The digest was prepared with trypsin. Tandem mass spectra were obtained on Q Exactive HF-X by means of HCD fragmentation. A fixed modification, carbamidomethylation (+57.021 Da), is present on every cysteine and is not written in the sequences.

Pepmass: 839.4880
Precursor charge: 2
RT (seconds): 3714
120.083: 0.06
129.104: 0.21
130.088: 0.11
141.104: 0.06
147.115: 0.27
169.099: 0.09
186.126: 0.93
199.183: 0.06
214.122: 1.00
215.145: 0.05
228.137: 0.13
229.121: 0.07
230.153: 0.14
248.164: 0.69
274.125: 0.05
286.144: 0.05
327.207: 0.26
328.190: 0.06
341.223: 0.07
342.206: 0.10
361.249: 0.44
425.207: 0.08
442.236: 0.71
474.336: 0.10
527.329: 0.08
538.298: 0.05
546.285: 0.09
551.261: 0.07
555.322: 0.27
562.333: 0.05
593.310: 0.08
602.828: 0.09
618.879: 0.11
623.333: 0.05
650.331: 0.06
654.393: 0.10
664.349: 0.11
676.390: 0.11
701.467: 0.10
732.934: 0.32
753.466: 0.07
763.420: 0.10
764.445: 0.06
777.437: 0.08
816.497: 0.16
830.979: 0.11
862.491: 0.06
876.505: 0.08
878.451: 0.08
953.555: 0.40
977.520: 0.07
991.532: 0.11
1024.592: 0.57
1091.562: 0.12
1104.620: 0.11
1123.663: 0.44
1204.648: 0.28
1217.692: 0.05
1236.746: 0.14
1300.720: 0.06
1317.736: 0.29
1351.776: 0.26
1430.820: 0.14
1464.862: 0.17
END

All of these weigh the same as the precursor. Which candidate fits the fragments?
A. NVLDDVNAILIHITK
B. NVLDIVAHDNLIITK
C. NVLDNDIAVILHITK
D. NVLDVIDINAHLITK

NVLDIVAHDNLIITK, candidate B. Matched b and y fragment ions: 14 for A, 29 for B, 14 for C and 19 for D.

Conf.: high, 99%
Ion assignments:
- b2, 214.122
- a2, 186.126
- b4, 442.236
- y2, 248.164
- y9, 1024.592
- y10, 1123.663
- y3, 361.249
- y8, 953.555
- y13^2, 732.934
- b12, 1317.736
- b11, 1204.648
- b5, 555.322
- y1, 147.115
- y12, 1351.776
- b3, 327.207
- y1-H2O, 129.104
- y13, 1464.862
- y7, 816.497
- b13, 1430.820
- y2-H2O, 230.153
- y11, 1236.746
- internal NL, 228.137
- b10, 1091.562
- y12^2, 676.390
- y1-NH3, 130.088
- precursor-NH3^2, 830.979
- y11^2, 618.879
- y4, 474.336
- b6, 654.393
- internal LDI, 342.206
- y6, 701.467
- b10^2, 546.285
- b11^2, 602.828
- b4-NH3, 425.207
- a5, 527.329
- internal LD, 229.121
- b9, 977.520
- internal NLI, 341.223
- internal VLD, 328.190
- b8, 862.491
- y10^2, 562.333
- b5-NH3, 538.298